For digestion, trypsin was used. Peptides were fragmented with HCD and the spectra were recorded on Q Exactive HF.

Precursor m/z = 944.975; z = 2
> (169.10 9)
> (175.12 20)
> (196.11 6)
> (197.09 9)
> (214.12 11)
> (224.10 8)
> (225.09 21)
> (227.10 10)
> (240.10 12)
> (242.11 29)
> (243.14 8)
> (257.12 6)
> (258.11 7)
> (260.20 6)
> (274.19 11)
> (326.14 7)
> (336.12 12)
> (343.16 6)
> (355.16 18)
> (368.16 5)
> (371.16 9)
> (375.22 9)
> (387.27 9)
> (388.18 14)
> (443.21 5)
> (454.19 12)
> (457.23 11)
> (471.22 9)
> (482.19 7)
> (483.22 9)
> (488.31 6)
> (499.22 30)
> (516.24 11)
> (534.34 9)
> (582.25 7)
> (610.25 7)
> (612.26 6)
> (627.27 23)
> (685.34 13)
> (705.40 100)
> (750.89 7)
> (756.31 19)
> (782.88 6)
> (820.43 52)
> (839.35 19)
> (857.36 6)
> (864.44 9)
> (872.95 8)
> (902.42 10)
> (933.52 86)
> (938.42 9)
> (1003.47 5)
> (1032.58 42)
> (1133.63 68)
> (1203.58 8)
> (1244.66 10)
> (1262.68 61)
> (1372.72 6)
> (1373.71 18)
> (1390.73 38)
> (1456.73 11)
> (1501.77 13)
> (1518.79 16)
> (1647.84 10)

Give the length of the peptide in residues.
The peptide has 16 residues.

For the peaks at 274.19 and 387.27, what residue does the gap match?
The separation is 113.08, consistent with leucine or isoleucine (L/I) at residue mass 113.08.

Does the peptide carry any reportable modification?
Yes. Modification list: carbamidomethylation on the N-terminus.

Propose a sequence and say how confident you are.
[+57.0215]-SPEQQETVLDGNFIVR
Estimated probability: 0.85

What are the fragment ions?
175.12 [y1 +R]; 274.19 [y2 +V]; 387.27 [y3 +I]; 534.34 [y4 +F]; 705.40 [y6 +GN]; 820.43 [y7 +D]; 933.52 [y8 +L]; 1032.58 [y9 +V]; 1133.63 [y10 +T]; 1262.68 [y11 +E]; 1390.73 [y12 +Q]; 1518.79 [y13 +Q]; 1647.84 [y14 +E]; 872.95 [y15^2 +P]; 242.11 [b2 +[+57.0215]-SP]; 371.16 [b3 +E]; 499.22 [b4 +Q]; 627.27 [b5 +Q]; 756.31 [b6 +E]; 857.36 [b7 +T]; 1244.66 [y11-H2O]; 1372.72 [y12-H2O]; 1373.71 [y12-NH3]; 1501.77 [y13-NH3]; 750.89 [y13-H2O^2]; 864.44 [y15-NH3^2]; 224.10 [b2-H2O]; 482.19 [b4-NH3]; 610.25 [b5-NH3]; 839.35 [b7-H2O]; 938.42 [b8-H2O]; 214.12 [a2]; 343.16 [a3]; 471.22 [a4]; 227.10 [int PE]; 240.10 [int EQ-H2O]; 257.12 [int QQ]; 258.11 [int EQ]; 355.16 [int PEQ]; 483.22 [int PEQQ]; 612.26 [int PEQQE]

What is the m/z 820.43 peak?
The peak at m/z 820.43 is y7: the last 7 residues (DGNFIVR), charge 1+.